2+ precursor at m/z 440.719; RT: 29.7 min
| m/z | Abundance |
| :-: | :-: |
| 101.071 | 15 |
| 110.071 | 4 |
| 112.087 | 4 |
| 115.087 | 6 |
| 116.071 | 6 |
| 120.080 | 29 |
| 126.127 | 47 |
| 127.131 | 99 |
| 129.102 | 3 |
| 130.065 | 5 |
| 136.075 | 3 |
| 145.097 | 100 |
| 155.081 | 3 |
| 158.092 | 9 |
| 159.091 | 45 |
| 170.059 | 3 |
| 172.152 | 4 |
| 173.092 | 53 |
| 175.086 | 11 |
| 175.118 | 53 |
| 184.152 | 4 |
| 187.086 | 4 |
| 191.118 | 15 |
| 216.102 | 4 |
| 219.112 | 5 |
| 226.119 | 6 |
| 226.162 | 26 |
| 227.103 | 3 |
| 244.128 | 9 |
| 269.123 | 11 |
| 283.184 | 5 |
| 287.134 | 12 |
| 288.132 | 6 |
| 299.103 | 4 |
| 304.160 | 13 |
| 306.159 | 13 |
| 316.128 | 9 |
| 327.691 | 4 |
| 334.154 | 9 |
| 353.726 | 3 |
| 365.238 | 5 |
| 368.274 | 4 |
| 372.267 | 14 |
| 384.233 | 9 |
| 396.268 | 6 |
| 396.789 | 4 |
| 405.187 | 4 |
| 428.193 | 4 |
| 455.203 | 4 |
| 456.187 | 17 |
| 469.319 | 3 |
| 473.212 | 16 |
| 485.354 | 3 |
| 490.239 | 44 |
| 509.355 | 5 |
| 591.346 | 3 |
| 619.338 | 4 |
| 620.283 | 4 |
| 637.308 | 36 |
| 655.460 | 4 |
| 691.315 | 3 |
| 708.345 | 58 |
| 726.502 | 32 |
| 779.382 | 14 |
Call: TAAFWER
Confidence: very high, 99%
Calculated monoisotopic mass: 879.4239 Da
Backbone bonds with an ion: 6 of 6
Protein match: DegT/DnrJ/EryC1/StrS family aminotransferase (KCV87_03975, A0A1U9Y7R9)
Species: Actinosynnema pretiosum
Ion assignments:
m/z 112.087: imm R-NH3
m/z 120.080: imm F
m/z 145.097: a2
m/z 155.081: b2-H2O
m/z 158.092: y1-NH3
m/z 159.091: imm W
m/z 173.092: b2
m/z 175.118: y1
m/z 191.118: AF-CO internal
m/z 219.112: AF internal
m/z 226.119: b3-H2O
m/z 244.128: b3
m/z 287.134: y2-NH3
m/z 288.132: WE-CO internal
m/z 304.160: y2
m/z 306.159: FW-CO internal
m/z 316.128: WE internal
m/z 334.154: FW internal
m/z 473.212: y3-NH3
m/z 490.239: y3
m/z 620.283: y4-NH3
m/z 637.308: y4
m/z 691.315: y5-NH3
m/z 708.345: y5
m/z 779.382: y6

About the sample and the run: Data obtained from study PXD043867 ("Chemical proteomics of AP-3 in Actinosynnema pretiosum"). The sample was prepared from Actinosynnema pretiosum. The study asks which proteins of the ansamitocin P-3 (AP-3) producer Actinosynnema pretiosum bind its own product. Cell lysates were photo-crosslinked with an AP-3-derived diazirine-alkyne probe (QG-YNE) or a control probe lacking AP-3 (dead-YNE), enriched on streptavidin, and compared by TMT 2-plex in three assays with different UV exposure times. Experimental condition: strain: ATCC 31280; material: mycelium cell lysate; genotype: wild type; extract: photoaffinity probe pull-down, streptavidin enrichment; tmt mix: dead-YNE control probe (126) and QG-YNE AP-3 probe (127). The enzyme used for digestion was trypsin. Acquisition: HCD on Orbitrap Fusion Lumos.